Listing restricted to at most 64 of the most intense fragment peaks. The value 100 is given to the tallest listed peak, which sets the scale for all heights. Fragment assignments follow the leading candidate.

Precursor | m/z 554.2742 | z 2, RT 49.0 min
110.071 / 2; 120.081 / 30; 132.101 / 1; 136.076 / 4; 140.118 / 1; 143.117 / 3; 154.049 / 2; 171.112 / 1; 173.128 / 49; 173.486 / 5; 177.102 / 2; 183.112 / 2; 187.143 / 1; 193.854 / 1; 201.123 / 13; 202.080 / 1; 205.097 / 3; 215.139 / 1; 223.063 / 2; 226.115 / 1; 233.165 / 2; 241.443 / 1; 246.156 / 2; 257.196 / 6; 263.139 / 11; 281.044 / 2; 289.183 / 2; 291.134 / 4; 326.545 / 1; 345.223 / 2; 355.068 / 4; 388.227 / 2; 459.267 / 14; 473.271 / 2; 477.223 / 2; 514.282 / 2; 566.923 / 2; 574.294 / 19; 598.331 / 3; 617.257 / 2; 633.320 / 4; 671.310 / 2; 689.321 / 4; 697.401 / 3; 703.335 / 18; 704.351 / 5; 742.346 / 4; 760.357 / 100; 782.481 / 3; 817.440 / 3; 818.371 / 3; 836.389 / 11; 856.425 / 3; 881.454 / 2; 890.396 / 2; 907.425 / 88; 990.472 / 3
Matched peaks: 246.16 y2 +RA | 345.22 y3 +V | 459.27 y4 +N | 574.29 y5 +D | 703.34 y6 +E | 760.36 y7 +G | 907.43 y8 +F | 201.12 b2 +SL | 742.35 y7-H2O | 890.40 y8-NH3 | 183.11 b2-H2O | 173.13 a2 | 177.10 int(FG-CO) | 205.10 int(FG) | 120.08 immonium F
Best candidate: SLFGEDNVRA (confidence 0.99)
Formula: C47H74N14O17; Error: -1.6 ppm; Bonds covered: 7 of 9; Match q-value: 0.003; Protein's organism: Homo sapiens; Observed mass: 1106.534 Da

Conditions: The sample derives from Homo sapiens. Sample details: run type: fraction series; strain: SK-N-MC expressing HLA-A*02:01; material: cells; health: Ewing sarcoma; treatment: untreated; extract: HLA class I peptides (bb7.2 immunoprecipitation); fraction: 8. Protease digestion: not performed. The instrument used was Orbitrap Fusion.